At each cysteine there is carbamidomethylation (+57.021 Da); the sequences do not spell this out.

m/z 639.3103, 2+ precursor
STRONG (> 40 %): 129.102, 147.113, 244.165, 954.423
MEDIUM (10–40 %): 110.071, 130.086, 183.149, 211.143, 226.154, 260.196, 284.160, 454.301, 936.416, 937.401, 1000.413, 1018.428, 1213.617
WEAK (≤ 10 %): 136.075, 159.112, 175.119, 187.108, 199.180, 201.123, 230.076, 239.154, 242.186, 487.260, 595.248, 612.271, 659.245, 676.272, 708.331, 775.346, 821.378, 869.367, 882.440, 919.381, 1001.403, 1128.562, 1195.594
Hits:
#1 QM[Oxidation]RDELNDIK (prob. 90%)
PTMs: oxidation on M2
Formula: C51H88N16O20S
Calculated monoisotopic mass: 1276.6082 Da
Share of listed intensity explained: 44%
Bonds covered: 3 of 9
Species: Schistosoma mansoni
Neutral mass: 1276.606 Da
Ion assignments:
147.113: y1
260.196: y2
676.272: b5
1018.428: b8
129.102: y1-H2O
130.086: y1-NH3
242.186: y2-H2O
612.271: b5-CH4SO
659.245: b5-NH3
954.423: b8-CH4SO
1000.413: b8-H2O
1001.403: b8-NH3

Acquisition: Sample source (organism): Schistosoma mansoni. Conditions of this sample: material: male posterior third (back end); time: adult, 45 days after mouse infection; sex: male. The proteins were cleaved with trypsin.